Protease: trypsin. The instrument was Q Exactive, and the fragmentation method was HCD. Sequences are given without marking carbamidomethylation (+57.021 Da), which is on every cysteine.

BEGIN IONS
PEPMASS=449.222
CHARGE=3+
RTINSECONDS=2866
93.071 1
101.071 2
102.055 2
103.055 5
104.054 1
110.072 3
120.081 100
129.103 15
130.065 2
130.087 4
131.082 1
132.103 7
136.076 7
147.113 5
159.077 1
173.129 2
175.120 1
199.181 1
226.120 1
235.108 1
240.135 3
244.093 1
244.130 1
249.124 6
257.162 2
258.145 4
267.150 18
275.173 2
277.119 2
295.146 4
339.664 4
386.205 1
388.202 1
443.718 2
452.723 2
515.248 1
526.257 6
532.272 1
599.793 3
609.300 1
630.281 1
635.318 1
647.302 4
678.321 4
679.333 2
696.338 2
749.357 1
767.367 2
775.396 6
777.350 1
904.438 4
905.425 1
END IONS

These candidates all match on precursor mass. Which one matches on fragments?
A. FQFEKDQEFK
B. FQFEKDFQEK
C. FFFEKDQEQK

Option C, FFFEKDQEQK.

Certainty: almost certain
Peak assignments: 101.071 immonium Q | 102.055 immonium E | 120.081 immonium F | 129.103 y1-18 | 130.087 y1-17 | 147.113 y1 | 244.093 internal DQ | 244.130 internal KD | 249.124 internal FE-28 | 257.162 y2-18 | 258.145 y2-17 | 267.150 a2 | 275.173 y2 | 277.119 internal FE | 295.146 b2 | 386.205 y3-18 | 388.202 y6^2+ | 443.718 y7-18^2+ | 452.723 y7^2+ | 515.248 y4-17 | 526.257 y8^2+ | 532.272 y4 | 599.793 y9^2+ | 630.281 y5-17 | 647.302 y5 | 775.396 y6 | 904.438 y7